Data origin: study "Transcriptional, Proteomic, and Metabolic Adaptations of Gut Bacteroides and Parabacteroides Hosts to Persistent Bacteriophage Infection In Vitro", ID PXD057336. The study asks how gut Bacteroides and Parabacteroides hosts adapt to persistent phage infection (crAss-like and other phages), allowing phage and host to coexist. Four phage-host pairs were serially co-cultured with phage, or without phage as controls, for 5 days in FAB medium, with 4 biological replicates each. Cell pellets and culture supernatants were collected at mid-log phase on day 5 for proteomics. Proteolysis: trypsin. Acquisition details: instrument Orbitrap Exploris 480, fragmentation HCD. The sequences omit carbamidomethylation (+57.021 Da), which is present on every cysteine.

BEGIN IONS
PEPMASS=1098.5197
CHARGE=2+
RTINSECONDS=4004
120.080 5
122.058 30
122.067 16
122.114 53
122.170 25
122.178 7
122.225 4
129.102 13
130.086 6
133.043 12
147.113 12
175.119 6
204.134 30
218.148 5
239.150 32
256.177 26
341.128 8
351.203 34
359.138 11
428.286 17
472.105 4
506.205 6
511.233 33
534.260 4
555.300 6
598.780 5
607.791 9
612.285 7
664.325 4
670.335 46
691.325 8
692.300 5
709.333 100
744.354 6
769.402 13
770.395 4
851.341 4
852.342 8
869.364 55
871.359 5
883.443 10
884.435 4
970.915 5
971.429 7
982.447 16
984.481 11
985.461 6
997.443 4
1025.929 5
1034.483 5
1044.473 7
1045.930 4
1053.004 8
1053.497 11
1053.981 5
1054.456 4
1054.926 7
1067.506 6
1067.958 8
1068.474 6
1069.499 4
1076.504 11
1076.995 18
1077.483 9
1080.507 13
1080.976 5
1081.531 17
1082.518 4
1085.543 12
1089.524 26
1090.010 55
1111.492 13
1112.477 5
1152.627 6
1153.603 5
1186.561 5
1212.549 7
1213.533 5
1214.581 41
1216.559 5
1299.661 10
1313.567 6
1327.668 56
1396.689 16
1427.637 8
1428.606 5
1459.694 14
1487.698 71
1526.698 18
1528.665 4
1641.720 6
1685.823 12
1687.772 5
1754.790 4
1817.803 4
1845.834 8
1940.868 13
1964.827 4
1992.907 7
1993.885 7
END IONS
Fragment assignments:
immonium F 120.080
y1-H2O 129.102
y1-NH3 130.086
immonium C(cam) 133.043
y1 147.113
y2 204.134
b2-NH3 239.150
b2 256.177
internal-CPT-H2O 341.128
y3 351.203
internal-CPT 359.138
internal-PTCF 506.205
y4 511.233
b5 555.300
b11(2+) 607.791
y5 612.285
b6 670.335
y6-H2O 691.325
y6-NH3 692.300
y6 709.333
b13(2+) 744.354
b7 769.402
y7-NH3 852.342
y7 869.364
b8 883.443
y8 982.447
b9 984.481
b10 1085.543
parent-H2O(2+) 1089.524
parent-NH3(2+) 1090.010
y9 1111.492
y10 1212.549
b11 1214.581
b12 1327.668
y12 1427.637
a13 1459.694
b13 1487.698
y13 1526.698
y14 1641.720
b16 1845.834
y17 1940.868
b17 1992.907
Call: VRPAMDVNTTEICPTCFGK, 99%
Chemical formula: C92H150N26O30S3
Theoretical neutral mass: 2195.0173 Da
Error: +3.4 ppm
Matched intensity: 65%
Bonds covered: 15 of 18
Neutral mass: 2195.025 Da